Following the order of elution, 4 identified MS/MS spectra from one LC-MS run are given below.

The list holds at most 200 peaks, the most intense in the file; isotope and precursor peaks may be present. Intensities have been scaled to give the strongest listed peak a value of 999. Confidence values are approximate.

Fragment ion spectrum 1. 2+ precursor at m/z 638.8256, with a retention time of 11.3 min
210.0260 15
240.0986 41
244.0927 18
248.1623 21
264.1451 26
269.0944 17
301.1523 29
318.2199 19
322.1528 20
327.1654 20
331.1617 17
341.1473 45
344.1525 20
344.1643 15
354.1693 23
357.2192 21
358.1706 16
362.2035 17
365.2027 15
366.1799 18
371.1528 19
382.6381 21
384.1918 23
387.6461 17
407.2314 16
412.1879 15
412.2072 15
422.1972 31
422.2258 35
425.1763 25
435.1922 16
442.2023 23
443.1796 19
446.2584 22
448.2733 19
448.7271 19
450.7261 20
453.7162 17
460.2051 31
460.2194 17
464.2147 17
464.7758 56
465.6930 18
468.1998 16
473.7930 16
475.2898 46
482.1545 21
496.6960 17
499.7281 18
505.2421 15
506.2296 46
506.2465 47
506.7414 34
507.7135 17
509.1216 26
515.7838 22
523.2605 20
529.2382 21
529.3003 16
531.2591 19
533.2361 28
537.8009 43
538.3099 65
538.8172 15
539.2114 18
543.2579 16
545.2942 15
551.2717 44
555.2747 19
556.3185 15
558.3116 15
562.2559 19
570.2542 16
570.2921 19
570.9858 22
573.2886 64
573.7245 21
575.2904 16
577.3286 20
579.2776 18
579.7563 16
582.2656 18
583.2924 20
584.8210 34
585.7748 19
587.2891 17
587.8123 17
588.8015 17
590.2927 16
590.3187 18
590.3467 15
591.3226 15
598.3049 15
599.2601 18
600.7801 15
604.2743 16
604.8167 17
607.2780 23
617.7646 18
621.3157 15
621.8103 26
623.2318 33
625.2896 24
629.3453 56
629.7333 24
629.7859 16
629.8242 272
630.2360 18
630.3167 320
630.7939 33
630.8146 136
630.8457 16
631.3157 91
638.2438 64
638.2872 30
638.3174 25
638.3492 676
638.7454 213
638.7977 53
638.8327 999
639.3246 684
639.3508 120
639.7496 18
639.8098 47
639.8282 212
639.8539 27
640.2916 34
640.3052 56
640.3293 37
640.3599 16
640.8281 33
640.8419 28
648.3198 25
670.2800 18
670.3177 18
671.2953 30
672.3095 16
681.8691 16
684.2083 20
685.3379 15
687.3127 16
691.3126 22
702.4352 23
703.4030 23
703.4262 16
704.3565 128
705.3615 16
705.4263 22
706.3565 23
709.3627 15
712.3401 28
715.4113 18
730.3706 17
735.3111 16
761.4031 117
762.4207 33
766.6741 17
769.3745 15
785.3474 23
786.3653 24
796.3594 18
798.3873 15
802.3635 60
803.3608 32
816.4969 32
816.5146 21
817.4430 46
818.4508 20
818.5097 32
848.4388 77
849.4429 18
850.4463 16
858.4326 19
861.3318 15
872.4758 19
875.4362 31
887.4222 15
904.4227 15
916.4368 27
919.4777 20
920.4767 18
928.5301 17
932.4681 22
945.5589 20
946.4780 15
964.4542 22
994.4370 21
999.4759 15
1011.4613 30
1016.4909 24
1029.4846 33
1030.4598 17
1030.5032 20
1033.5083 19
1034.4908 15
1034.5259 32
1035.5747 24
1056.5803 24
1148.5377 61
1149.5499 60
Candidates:
#1 KDSEINDLNTK (prob. 99%)
Error: +4.7 ppm; Precursor neutral mass: 1275.637 Da
Identified fragments: 248.1623 y2, 331.1617 b3, 344.1643 b6++, 362.2035 y3, 442.2023 b4-H2O, 443.1796 b4-NH3, 460.2051 b4, 475.2898 y4, 506.2465 b9-H2O++, 506.7414 b9-NH3++, 545.2942 a5, 555.2747 b5-H2O, 573.2886 b5, 590.3187 y5, 629.8242 prec-H2O++, 630.3167 prec-NH3++, 630.8146 prec-NH3++ M+1, 631.3157 prec-NH3++ M+2, 670.3177 b6-NH3, 704.3565 y6, 705.3615 y6 M+1, 785.3474 b7-NH3, 802.3635 b7, 803.3608 b7 M+1, 817.4430 y7, 818.4508 y7 M+1, 946.4780 y8, 1011.4613 b9-H2O, 1016.4909 y9-NH3, 1029.4846 b9, 1033.5083 y9, 1148.5377 y10, 1149.5499 y10 M+1

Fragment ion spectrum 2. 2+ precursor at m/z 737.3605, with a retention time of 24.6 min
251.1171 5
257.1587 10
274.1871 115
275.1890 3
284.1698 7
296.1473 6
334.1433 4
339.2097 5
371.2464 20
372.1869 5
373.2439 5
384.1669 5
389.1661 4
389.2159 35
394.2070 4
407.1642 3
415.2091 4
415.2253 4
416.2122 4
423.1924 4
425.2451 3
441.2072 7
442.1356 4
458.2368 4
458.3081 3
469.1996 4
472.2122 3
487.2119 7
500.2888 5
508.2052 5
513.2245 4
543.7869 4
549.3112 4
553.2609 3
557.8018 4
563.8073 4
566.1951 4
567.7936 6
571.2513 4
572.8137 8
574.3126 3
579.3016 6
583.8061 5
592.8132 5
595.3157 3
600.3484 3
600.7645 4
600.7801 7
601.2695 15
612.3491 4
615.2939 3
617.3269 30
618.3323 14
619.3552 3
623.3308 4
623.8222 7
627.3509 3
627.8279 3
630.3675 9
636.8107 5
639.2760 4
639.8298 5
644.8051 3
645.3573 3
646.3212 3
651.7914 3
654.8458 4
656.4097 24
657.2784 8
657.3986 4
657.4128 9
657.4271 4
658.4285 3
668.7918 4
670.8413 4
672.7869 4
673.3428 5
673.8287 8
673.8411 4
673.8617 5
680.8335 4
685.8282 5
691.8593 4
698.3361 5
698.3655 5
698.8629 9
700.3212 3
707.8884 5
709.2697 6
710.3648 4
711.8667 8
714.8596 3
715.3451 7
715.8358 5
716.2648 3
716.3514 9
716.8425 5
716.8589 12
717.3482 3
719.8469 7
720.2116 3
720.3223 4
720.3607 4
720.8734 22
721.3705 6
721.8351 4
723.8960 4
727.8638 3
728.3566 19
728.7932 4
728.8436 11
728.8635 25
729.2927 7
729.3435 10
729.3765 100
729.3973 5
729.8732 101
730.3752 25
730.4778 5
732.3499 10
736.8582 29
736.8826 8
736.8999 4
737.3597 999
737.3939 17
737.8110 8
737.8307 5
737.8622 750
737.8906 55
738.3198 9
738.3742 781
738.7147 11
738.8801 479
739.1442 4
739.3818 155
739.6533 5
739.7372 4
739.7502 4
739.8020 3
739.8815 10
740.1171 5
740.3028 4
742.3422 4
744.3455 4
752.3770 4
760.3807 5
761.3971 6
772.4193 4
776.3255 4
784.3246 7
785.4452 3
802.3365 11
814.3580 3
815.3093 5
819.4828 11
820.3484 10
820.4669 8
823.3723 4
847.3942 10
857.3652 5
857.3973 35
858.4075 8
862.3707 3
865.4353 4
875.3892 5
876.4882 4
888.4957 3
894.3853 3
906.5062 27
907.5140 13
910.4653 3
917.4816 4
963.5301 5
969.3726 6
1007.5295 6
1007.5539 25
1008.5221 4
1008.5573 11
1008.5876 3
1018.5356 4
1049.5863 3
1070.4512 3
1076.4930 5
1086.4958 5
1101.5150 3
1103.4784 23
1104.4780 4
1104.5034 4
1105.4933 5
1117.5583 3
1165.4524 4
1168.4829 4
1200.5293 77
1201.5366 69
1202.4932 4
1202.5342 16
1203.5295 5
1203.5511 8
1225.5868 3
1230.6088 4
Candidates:
#1 LTRPC[+57.0215]NDLDDVR (prob. 90%)
Error: +1.5 ppm; Precursor neutral mass: 1472.706 Da
Identified fragments: 257.1587 y2-NH3, 274.1871 y2, 275.1890 y2 M+1, 371.2464 b3, 372.1869 y3-NH3, 389.2159 y3, 487.2119 y4-NH3, 600.7645 b10++, 617.3269 y5, 618.3323 y5 M+1, 728.3566 prec-H2O++, 728.8436 prec-NH3++, 728.8635 prec-H2O++ M+1, 729.3435 prec-NH3++ M+1, 732.3499 y6, 737.3597 prec++, 857.3973 b7, 858.4075 b7 M+1, 1103.4784 y9, 1104.4780 y9 M+1, 1200.5293 b10, 1201.5366 b10 M+1, 1202.5342 b10 M+2, 1203.5295 b10 M+3

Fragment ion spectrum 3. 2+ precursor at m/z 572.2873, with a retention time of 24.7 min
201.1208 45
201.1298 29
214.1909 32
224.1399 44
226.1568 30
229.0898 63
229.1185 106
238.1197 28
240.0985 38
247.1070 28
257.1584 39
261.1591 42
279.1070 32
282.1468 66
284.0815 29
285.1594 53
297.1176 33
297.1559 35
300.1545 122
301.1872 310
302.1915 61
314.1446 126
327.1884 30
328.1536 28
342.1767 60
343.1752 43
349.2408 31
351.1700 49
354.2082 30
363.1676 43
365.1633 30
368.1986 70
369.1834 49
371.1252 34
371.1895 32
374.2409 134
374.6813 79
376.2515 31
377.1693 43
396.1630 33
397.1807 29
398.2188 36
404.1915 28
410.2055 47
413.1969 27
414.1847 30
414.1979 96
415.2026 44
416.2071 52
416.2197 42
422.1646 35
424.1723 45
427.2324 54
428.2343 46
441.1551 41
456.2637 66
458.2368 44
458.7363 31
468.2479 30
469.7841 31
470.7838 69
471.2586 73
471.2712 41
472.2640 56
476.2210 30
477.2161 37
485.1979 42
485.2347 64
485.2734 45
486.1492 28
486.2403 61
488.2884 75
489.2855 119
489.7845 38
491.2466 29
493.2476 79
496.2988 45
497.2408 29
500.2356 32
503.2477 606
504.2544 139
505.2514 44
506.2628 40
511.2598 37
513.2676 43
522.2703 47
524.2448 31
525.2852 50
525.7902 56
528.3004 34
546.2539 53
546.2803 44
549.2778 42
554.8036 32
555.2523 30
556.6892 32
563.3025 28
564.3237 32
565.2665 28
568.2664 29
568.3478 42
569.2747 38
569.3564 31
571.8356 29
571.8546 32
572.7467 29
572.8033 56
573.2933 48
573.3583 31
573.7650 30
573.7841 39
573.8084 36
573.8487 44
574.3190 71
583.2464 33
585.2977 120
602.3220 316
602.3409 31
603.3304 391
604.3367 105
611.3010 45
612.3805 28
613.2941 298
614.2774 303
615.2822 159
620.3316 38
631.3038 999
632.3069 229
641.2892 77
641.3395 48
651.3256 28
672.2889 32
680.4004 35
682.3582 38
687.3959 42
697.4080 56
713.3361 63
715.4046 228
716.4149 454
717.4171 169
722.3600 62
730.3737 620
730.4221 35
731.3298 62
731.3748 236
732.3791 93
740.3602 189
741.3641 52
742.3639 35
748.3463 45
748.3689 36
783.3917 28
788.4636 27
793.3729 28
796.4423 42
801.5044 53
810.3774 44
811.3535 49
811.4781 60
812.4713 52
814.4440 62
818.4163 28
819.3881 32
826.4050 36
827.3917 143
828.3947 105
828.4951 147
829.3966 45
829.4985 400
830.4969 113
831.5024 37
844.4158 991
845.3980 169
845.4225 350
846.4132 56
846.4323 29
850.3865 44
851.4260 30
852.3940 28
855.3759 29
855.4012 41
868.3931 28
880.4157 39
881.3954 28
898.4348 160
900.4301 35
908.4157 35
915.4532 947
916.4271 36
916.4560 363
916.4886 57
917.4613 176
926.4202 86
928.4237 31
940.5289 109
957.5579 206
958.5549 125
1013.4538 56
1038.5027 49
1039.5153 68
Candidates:
#1 DLANVQSDGPK (prob. 99%)
Error: +2.9 ppm; Precursor neutral mass: 1142.560 Da
Identified fragments: 201.1208 a2, 226.1568 y2-H2O, 229.1185 b2, 282.1468 b3-H2O, 300.1545 b3, 301.1872 y3, 302.1915 y3 M+1, 342.1767 internal NVQ, 414.1979 b4, 415.2026 b4 M+1, 485.2347 y5-H2O, 485.2734 a5, 503.2477 y5, 504.2544 y5 M+1, 506.2628 y10-NH3++, 513.2676 b5, 613.2941 y6-H2O, 614.2774 y6-NH3, 615.2822 y6-NH3 M+1, 631.3038 y6, 632.3069 y6 M+1, 730.3737 y7, 731.3748 y7 M+1, 732.3791 y7 M+2, 826.4050 y8-H2O, 827.3917 y8-NH3, 828.3947 y8-NH3 M+1, 829.3966 y8-NH3 M+2, 844.4158 y8, 845.4225 y8 M+1, 846.4323 y8 M+2, 898.4348 y9-NH3, 915.4532 y9, 916.4560 y9 M+1, 917.4613 y9 M+2

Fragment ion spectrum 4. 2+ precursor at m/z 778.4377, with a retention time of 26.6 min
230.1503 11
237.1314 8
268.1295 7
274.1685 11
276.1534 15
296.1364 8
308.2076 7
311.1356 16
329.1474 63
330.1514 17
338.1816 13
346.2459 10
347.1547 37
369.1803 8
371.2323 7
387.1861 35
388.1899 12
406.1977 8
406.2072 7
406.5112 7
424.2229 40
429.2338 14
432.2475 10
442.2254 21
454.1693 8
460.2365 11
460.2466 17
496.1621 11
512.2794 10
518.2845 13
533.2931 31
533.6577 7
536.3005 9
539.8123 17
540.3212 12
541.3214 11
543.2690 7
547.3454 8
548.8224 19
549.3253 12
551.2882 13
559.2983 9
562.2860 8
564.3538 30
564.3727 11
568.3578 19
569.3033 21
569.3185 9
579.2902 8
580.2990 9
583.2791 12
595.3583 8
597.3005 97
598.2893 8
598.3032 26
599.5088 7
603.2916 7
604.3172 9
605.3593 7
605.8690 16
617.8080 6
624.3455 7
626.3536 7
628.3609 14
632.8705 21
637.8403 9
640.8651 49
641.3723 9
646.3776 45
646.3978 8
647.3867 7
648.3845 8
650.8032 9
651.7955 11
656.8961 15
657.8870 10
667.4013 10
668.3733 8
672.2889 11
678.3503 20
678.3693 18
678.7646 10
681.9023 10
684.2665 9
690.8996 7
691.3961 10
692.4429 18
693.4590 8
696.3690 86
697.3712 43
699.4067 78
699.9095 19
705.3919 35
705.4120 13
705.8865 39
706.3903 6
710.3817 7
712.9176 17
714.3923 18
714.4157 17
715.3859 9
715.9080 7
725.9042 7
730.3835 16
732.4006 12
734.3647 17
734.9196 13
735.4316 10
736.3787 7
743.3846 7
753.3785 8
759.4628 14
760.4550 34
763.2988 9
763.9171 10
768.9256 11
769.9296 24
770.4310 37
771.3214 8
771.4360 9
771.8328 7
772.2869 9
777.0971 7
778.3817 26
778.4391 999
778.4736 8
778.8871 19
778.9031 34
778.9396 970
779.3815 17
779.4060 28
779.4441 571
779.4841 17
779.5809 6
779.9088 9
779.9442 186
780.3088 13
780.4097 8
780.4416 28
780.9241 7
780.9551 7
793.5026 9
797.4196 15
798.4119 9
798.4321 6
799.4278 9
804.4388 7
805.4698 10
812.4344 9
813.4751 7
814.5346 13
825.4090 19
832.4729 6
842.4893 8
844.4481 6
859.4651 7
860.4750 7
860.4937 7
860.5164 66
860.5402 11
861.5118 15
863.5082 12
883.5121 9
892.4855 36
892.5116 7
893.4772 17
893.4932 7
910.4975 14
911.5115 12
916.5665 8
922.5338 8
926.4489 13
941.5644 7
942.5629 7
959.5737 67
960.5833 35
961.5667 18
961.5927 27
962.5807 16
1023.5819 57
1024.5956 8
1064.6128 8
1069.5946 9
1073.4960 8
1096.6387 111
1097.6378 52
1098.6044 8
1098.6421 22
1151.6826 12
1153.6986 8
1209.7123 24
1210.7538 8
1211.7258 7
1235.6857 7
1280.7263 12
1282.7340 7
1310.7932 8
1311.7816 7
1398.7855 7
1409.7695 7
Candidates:
#1 SASTIHVTILKEEK (prob. 99%)
Error: -0.6 ppm; Precursor neutral mass: 1554.861 Da
Identified fragments: 276.1534 y2, 329.1474 b4-H2O, 330.1514 b4-H2O M+1, 338.1816 internal HVT, 347.1547 b4, 371.2323 internal LKE, 387.1861 y3-H2O, 388.1899 y3-H2O M+1, 432.2475 a5, 442.2254 b5-H2O, 460.2365 b5, 533.2931 y4, 539.8123 y9-H2O++, 548.8224 y9++, 549.3253 y9++ M+1, 569.3033 a6, 579.2902 b6-H2O, 597.3005 b6, 598.3032 b6 M+1, 605.3593 y10++, 628.3609 y5-H2O, 640.8651 b12++, 641.3723 b12++ M+1, 646.3776 y5, 647.3867 y5 M+1, 668.3733 a7, 678.3503 b7-H2O, 690.8996 y12-NH3++, 691.3961 y12-NH3++ M+1, 696.3690 b7, 697.3712 b7 M+1, 699.4067 y12++, 699.9095 y12++ M+1, 705.3919 b13++, 725.9042 y13-H2O++, 734.9196 y13++, 759.4628 y6, 769.9296 prec-NH3++, 770.4310 prec-NH3++ M+1, 778.4391 prec++, 797.4196 b8, 842.4893 y7-H2O, 860.5164 y7, 861.5118 y7 M+1, 892.4855 b9-H2O, 893.4932 b9-H2O M+1, 910.4975 b9, 941.5644 y8-H2O, 942.5629 y8-NH3, 959.5737 y8, 960.5833 y8 M+1, 961.5927 y8 M+2, 1023.5819 b10, 1096.6387 y9, 1097.6378 y9 M+1, 1098.6421 y9 M+2, 1151.6826 b11, 1209.7123 y10, 1280.7263 b12, 1310.7932 y11, 1409.7695 b13

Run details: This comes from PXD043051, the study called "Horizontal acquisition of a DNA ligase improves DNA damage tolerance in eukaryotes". Biological source: Adineta vaga. Sample details: material: whole animal soluble protein extract. The peptides result from digestion with trypsin. MS/MS acquired on timsTOF Pro.